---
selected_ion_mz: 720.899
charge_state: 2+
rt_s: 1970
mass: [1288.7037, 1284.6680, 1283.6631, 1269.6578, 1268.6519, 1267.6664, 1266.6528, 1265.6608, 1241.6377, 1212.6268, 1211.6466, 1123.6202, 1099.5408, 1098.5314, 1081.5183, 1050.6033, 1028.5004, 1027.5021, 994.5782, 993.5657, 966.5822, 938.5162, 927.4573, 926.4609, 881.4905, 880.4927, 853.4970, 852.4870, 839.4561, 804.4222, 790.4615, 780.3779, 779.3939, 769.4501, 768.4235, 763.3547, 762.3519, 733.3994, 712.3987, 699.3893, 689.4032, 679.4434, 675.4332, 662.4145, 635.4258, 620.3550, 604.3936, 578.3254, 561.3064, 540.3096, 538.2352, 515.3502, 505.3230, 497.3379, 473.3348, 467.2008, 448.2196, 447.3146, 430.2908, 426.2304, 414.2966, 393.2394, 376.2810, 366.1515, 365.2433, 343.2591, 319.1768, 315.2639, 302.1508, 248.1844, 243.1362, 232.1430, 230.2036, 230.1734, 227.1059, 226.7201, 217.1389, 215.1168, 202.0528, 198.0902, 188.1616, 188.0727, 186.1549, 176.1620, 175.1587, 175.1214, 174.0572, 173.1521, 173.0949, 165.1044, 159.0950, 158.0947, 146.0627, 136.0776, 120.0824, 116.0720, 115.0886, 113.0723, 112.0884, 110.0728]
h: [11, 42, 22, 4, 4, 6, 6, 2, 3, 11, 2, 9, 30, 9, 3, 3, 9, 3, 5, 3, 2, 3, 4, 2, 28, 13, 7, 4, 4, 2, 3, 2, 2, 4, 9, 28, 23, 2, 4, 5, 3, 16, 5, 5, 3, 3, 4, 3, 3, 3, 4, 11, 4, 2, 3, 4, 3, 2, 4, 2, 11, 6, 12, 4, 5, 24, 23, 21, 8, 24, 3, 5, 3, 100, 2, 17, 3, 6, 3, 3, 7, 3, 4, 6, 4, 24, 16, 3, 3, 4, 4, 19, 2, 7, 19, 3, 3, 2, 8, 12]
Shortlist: {"(+229.16)-IATFW(+31.99)IESGR": "90%"}
Modified residues: a TMT 6/10/11-plex tag on the N-terminus and dioxidation on W5 | Chemical formula: C63[13C]4H102N15[15N]O19 | Monoisotopic mass: 1439.7612 Da | Matched intensity: 45% | Bond coverage: 9 of 9 | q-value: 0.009
Annotation: tag ion = 230.1734 | y1 = 175.1214 | b1 = 343.2591 | y6-NH3 = 762.3519 | y3 = 319.1768 | a1 = 315.2639 | Imm-F = 120.0824 | y1-NH3 = 158.0947 | b5 = 880.4927 | b2 = 414.2966 | b3 = 515.3502 | y9 = 1098.5314 | Imm-R-NH3 = 112.0884 | y3-NH3 = 302.1508 | b9 13C = 1267.6664 | b9 = 1266.6528 | y2-NH3 = 215.1168 | y2 = 232.1430 | b4 = 662.4145 | prec-NH3++ = 712.3987 | b9 13C3 = 1269.6578 | internal TFW(+31.99) = 467.2008 | b9 13C2 = 1268.6519 | internal ATFW(+31.99) = 538.2352 | Imm-W = 159.0950 | a5 = 852.4870 | b6 = 993.5657 | y8 = 1027.5021 | y9-NH3 = 1081.5183 | y4 = 448.2196 | y5 = 561.3064 | b3-H2O = 497.3379 | y6 = 779.3939 | y7 = 926.4609

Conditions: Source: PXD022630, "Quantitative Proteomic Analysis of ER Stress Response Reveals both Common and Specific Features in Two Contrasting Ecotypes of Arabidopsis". Species of origin: Arabidopsis thaliana. The peptides come from proteins digested with trypsin. Fragment spectra were generated by HCD and measured on Q Exactive.